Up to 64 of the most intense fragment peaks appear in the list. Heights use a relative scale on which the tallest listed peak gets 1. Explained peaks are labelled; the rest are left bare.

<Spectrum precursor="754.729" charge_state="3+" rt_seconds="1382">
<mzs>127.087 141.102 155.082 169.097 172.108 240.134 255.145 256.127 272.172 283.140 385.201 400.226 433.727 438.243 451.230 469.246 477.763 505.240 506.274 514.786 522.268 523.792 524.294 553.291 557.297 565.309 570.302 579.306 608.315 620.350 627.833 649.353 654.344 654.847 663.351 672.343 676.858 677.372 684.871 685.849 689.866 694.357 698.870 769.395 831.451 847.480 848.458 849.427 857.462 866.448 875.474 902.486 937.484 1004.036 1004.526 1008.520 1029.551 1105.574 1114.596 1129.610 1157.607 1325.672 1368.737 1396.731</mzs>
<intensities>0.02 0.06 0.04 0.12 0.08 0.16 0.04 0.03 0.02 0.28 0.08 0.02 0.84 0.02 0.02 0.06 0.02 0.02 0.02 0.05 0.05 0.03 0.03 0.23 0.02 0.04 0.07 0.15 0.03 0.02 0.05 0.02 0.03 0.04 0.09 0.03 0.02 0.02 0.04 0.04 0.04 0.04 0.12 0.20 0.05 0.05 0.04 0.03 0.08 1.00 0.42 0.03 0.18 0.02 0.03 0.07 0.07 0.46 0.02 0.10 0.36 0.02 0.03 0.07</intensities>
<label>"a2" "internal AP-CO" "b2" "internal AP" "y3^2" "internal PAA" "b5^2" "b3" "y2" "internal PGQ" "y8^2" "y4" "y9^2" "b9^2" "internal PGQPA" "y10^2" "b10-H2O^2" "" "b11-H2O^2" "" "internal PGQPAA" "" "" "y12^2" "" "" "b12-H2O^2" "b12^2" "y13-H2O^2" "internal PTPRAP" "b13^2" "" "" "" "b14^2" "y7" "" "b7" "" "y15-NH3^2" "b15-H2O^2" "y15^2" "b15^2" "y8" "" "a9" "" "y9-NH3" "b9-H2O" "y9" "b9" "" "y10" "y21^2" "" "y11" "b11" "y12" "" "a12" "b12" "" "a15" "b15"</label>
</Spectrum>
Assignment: GPTPRAPPTPGQPAAPPGSQGAPR 0.99
PTMs: none
Chemical formula: C98H156N32O30
Theoretical neutral mass: 2261.1665 Da
Cleavages seen: 15 of 23
Residues whose order the peaks leave open: G1-P2, P4-R5, A6-P7, P8-T9, P10-G11, G18-Q20, P23-R24

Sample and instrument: Recorded for this sample: run type: standard. The technique used to fragment the peptides was HCD. The peptides are synthetic standards.